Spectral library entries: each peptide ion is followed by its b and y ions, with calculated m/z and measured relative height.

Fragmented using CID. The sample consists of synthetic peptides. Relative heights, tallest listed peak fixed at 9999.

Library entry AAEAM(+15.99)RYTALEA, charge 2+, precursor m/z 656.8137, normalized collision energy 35
219.098 [500] (y_2)
272.124 [300] (b_3)
323.652 [200] (b_6²⁺)
332.182 [500] (y_3)
343.161 [200] (b_4)
403.219 [500] (y_4)
412.219 [200] (y_7²⁺)
455.708 [300] (b_8²⁺)
485.737 [200] (y_8²⁺)
490.197 [300] (b_5)
491.227 [900] (b_9²⁺)
504.266 [400] (y_5)
521.255 [400] (y_9²⁺)
547.769 [3200] (b_10²⁺)
585.777 [900] (y_10²⁺)
612.290 [9999] (b_11²⁺)
621.295 [800] (y_11²⁺)
646.298 [400] (b_6)
667.330 [200] (y_6)
809.361 [1100] (b_7)
823.431 [2199] (y_7)
910.409 [2300] (b_8)
970.466 [400] (y_8)
981.446 [2600] (b_9)
1041.503 [200] (y_9)
1094.530 [5200] (b_10)

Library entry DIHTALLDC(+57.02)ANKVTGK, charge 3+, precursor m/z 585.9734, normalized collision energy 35
204.134 [278] (y_2)
229.118 [139] (b_2)
305.182 [555] (y_3)
359.216 [416] (y_7²⁺)
366.177 [1527] (b_3)
382.719 [139] (b_7²⁺)
404.250 [416] (y_4)
439.232 [4027] (y_8²⁺)
440.232 [555] (b_8²⁺)
467.225 [694] (b_4)
496.745 [833] (y_9²⁺)
520.247 [416] (b_9²⁺)
532.345 [278] (y_5)
538.262 [555] (b_5)
553.287 [694] (y_10²⁺)
555.766 [278] (b_10²⁺)
609.829 [1527] (y_11²⁺)
645.348 [3193] (y_12²⁺)
646.388 [833] (y_6)
651.346 [1111] (b_6)
676.835 [278] (b_12²⁺)
695.872 [9999] (y_13²⁺)
717.425 [694] (y_7)
726.369 [278] (b_13²⁺)
764.430 [6942] (b_7)
776.893 [416] (b_14²⁺)
805.404 [555] (b_15²⁺)
820.943 [139] (y_15²⁺)
877.456 [416] (y_8)
879.457 [833] (b_8)
992.483 [278] (y_9)

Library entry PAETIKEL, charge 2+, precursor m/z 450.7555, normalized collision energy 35
132.102 [351] (y_1)
169.097 [1228] (b_2)
261.145 [351] (y_2)
298.140 [1228] (b_3)
320.687 [526] (b_6²⁺)
366.711 [526] (y_6²⁺)
385.208 [9999] (b_7²⁺)
389.239 [1053] (y_3)
399.187 [702] (b_4)
502.324 [526] (y_4)
512.271 [1404] (b_5)
603.371 [1228] (y_5)
640.366 [877] (b_6)
732.414 [2632] (y_6)
769.409 [702] (b_7)
803.451 [1053] (y_7)

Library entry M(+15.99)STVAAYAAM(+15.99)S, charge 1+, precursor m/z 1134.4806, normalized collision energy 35
395.159 [300] (y_4)
506.228 [100] (b_5)
558.223 [1800] (y_5)
577.265 [200] (b_6)
629.260 [1999] (y_6)
700.297 [1999] (y_7)
740.328 [1300] (b_7)
799.365 [400] (y_8)
811.365 [2700] (b_8)
882.403 [4099] (b_9)
900.413 [400] (y_9)
1029.438 [9999] (b_10)

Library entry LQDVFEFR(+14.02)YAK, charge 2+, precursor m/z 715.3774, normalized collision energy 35
218.150 [100] (y_2)
242.150 [1300] (b_2)
357.177 [3300] (b_3)
381.213 [700] (y_3)
414.224 [200] (y_6²⁺)
456.245 [900] (b_4)
487.758 [300] (y_7²⁺)
525.274 [300] (b_8²⁺)
537.293 [2500] (y_8²⁺)
551.330 [1600] (y_4)
594.806 [4099] (y_9²⁺)
603.314 [400] (b_5)
606.806 [400] (b_9²⁺)
642.325 [400] (b_10²⁺)
658.835 [2900] (y_10²⁺)
698.398 [9999] (y_5)
732.356 [300] (b_6)
827.441 [3899] (y_6)
879.425 [100] (b_7)
974.509 [8500] (y_7)
1049.542 [900] (b_8)
1073.578 [3899] (y_8)
1188.605 [6801] (y_9)
1212.605 [900] (b_9)
1283.642 [2900] (b_10)

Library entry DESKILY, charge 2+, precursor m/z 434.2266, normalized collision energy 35
182.081 [5497] (y_1)
245.077 [4699] (b_2)
295.165 [1100] (y_2)
332.109 [400] (b_3)
343.690 [400] (b_6²⁺)
376.713 [100] (y_6²⁺)
408.249 [300] (y_3)
460.204 [300] (b_4)
536.344 [700] (y_4)
573.288 [1000] (b_5)
623.376 [9999] (y_5)
686.372 [7699] (b_6)

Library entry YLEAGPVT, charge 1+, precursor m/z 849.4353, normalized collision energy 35
277.155 [200] (b_2)
316.187 [1500] (y_3)
373.208 [1500] (y_4)
406.197 [400] (b_3)
444.245 [2800] (y_5)
477.234 [700] (b_4)
534.256 [1600] (b_5)
573.288 [1700] (y_6)
631.309 [1000] (b_6)
686.372 [500] (y_7)
730.377 [9999] (b_7)

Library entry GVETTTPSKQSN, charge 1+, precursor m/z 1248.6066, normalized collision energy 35
476.246 [200] (y_4)
563.278 [400] (y_5)
589.283 [200] (b_6)
660.331 [9999] (y_6)
761.379 [2900] (y_7)
773.368 [300] (b_8)
862.427 [1200] (y_8)
901.463 [1300] (b_9)
963.474 [3000] (y_9)
1029.521 [7201] (b_10)
1092.517 [1400] (y_10)
1116.553 [6401] (b_11)

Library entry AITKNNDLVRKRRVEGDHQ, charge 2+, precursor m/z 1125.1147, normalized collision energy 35
684.295 [200] (y_6)
746.926 [300] (y_12²⁺)
757.384 [700] (b_7)
804.440 [200] (y_13²⁺)
833.005 [300] (b_14²⁺)
840.396 [400] (y_7)
897.526 [1800] (b_15²⁺)
918.483 [100] (y_15²⁺)
926.037 [600] (b_16²⁺)
983.551 [9999] (b_17²⁺)
1052.080 [1400] (b_18²⁺)
1089.596 [200] (y_18²⁺)
1253.732 [100] (b_11)
1492.845 [600] (y_12)

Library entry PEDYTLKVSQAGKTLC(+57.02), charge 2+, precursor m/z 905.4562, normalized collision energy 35
342.130 [600] (b_3)
393.180 [300] (y_3)
505.193 [500] (b_4)
521.275 [400] (y_4)
546.298 [200] (y_10²⁺)
578.297 [1300] (y_5)
581.293 [300] (b_10²⁺)
602.840 [200] (y_11²⁺)
606.241 [400] (b_5)
649.334 [1400] (y_6)
653.363 [100] (y_12²⁺)
709.370 [800] (b_13²⁺)
719.325 [1200] (b_6)
734.895 [1500] (y_13²⁺)
759.894 [3601] (b_14²⁺)
777.392 [300] (y_7)
792.409 [1500] (y_14²⁺)
816.436 [9999] (b_15²⁺)
847.420 [1700] (b_7)
856.930 [2700] (y_15²⁺)
864.424 [3200] (y_8)
946.488 [2099] (b_8)
963.493 [1700] (y_9)
1033.520 [700] (b_9)
1091.588 [1300] (y_10)
1161.579 [1500] (b_10)
1204.672 [900] (y_11)
1232.616 [1400] (b_11)
1289.637 [400] (b_12)
1305.719 [500] (y_12)
1417.732 [1000] (b_13)
1468.783 [300] (y_13)
1518.780 [200] (b_14)
1583.810 [100] (y_14)
1631.864 [400] (b_15)

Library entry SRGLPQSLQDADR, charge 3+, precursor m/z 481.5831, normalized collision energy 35
175.119 [400] (y_1)
244.140 [100] (b_2)
256.153 [300] (b_5²⁺)
290.146 [500] (y_2)
302.638 [1100] (y_5²⁺)
320.182 [2500] (b_6²⁺)
359.180 [1800] (y_6²⁺)
361.183 [1300] (y_3)
363.698 [1600] (b_7²⁺)
402.696 [1400] (y_7²⁺)
414.246 [2099] (b_4)
420.240 [7797] (b_8²⁺)
466.725 [800] (y_8²⁺)
476.210 [4099] (y_4)
515.252 [1899] (y_9²⁺)
541.783 [1000] (b_10²⁺)
577.302 [500] (b_11²⁺)
600.304 [200] (y_11²⁺)
604.269 [9999] (y_5)
634.815 [500] (b_12²⁺)
639.357 [1200] (b_6)
717.353 [1300] (y_6)
726.389 [1100] (b_7)
804.385 [1400] (y_7)
839.473 [600] (b_8)